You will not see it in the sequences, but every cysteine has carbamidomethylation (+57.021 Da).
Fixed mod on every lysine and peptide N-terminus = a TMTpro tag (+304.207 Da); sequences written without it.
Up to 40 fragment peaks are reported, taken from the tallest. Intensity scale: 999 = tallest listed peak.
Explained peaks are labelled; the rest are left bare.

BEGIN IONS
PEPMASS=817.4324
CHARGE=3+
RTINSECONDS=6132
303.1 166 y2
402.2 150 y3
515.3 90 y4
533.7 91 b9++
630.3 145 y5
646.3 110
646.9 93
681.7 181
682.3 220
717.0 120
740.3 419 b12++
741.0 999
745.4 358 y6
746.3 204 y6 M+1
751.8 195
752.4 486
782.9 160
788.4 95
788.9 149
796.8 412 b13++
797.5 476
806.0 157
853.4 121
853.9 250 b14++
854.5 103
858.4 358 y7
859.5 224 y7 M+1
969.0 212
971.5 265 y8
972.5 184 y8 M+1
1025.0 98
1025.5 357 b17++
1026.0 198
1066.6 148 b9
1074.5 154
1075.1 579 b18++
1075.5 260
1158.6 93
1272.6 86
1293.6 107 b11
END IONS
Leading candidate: TATTGGSGELNWLLDDLVQR, probability 90%
Mods: only the fixed ones
Elemental formula: C100[13C]7H173N27[15N]2O36
Theoretical neutral mass: 2449.2774 Da
Precursor error: -0.8 ppm
Taxon: Streptomyces formicae
Observed mass: 2449.275 Da

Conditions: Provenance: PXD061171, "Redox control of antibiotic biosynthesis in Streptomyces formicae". The sample material stems from Streptomyces formicae. Sample conditions: material: whole-cell biomass; medium: SFM agar; time: 5 days growth. Proteins were proteolysed with trypsin. Tandem mass spectra were obtained on Orbitrap Eclipse by means of CID fragmentation. Fragment m/z values are accurate only to about 0.5.